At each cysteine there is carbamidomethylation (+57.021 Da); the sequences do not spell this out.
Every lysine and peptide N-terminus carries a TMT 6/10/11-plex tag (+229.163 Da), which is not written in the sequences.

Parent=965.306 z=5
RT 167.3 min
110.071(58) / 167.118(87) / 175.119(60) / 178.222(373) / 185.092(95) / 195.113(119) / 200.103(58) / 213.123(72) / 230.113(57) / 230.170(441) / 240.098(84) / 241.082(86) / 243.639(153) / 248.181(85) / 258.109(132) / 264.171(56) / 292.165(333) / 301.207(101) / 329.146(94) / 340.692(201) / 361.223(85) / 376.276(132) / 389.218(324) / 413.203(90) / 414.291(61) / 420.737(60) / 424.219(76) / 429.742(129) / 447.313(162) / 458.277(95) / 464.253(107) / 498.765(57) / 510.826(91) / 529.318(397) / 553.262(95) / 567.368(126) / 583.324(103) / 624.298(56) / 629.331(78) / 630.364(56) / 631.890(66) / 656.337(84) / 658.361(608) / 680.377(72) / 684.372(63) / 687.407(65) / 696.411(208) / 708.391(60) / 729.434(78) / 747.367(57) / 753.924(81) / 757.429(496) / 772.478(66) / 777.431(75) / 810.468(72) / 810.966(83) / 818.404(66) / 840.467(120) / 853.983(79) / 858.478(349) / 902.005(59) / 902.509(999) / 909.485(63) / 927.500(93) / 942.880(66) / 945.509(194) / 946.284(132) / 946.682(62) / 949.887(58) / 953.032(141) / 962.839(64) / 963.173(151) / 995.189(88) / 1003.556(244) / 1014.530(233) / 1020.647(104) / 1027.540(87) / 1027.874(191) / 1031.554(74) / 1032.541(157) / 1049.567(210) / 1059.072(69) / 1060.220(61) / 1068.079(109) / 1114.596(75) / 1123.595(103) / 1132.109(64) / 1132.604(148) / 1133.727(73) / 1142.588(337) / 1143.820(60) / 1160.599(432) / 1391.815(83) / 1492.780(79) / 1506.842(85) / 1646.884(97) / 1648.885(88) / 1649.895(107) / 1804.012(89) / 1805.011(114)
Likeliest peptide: ALDEVTSSQPPPPPPPPPPTQEAQETTPSLDEELSKEAK
Est. probability: 0.99
Protein: Drebrin (Dbn1, Q9QXS6)
Protein's organism: Mus musculus
Precursor neutral mass: 4821.494 Da
Order not shown by the fragments: P18-A23, S35-E37
Matched peaks: 376.276: y1 +K, 447.313: y2 +A, 1020.647: y5 +SKE, 510.826: y5^2+, 1133.727: y6 +L, 567.368: y6^2+, 631.890: y7^2+ +E, 1391.815: y8 +E, 696.411: y8^2+, 1506.842: y9 +D, 753.924: y9^2+, 810.468: y10^2+ +L, 853.983: y11^2+ +S, 1804.012: y12 +P, 902.509: y12^2+, 953.032: y13^2+ +T, 1003.556: y14^2+ +T, 1068.079: y15^2+ +E, 1132.109: y16^2+ +Q, 962.839: y22^3+, 995.189: y23^3+ +P, 1027.540: y24^3+ +P, 301.207: b1 +A, 414.291: b2 +L, 529.318: b3 +D, 658.361: b4 +E, 757.429: b5 +V, 858.478: b6 +T, 945.509: b7 +S, 1032.541: b8 +S, 1160.599: b9 +Q, 687.407: y8-18^2+, 1059.072: y15-18^2+, 1123.595: y16-17^2+, 840.467: b6-18, 927.500: b7-18, 1014.530: b8-18, 1142.588: b9-18, 630.364: a4, 729.434: a5, 1132.604: a9, 167.118: internal-PP-28, 185.092: internal-PS, 195.113: internal-PP, 200.103: internal-AQ, 230.113: internal-TQ, 240.098: internal-QE-18, 258.109: internal-QE, 292.165: internal-PPP, 329.146: internal-QEA, 389.218: internal-PPPP, 413.203: internal-PSLD, 424.219: internal-PPTQ, 553.262: internal-PPTQE, 583.324: internal-PPPPPP, 624.298: internal-PPTQEA, 230.170: whole tag, 810.966: y10^2+ 13C, 963.173: y22^3+ 13C, 1027.874: y24^3+ 13C, 1805.011: y12 13C

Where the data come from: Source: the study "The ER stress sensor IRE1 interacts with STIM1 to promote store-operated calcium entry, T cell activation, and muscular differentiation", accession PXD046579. Source organism: Mus musculus. Experimental condition: strain: mouse embryonic fibroblasts; material: cells; medium: 25 mM glucose medium; extract: Fe-NTA phosphopeptide enrichment; mixed genotypes: IRE1 knockout and IRE1 knockout with IRE1-HA re-expression. Proteins were digested with trypsin. Fragment spectra were generated by HCD and measured on Orbitrap Fusion Lumos.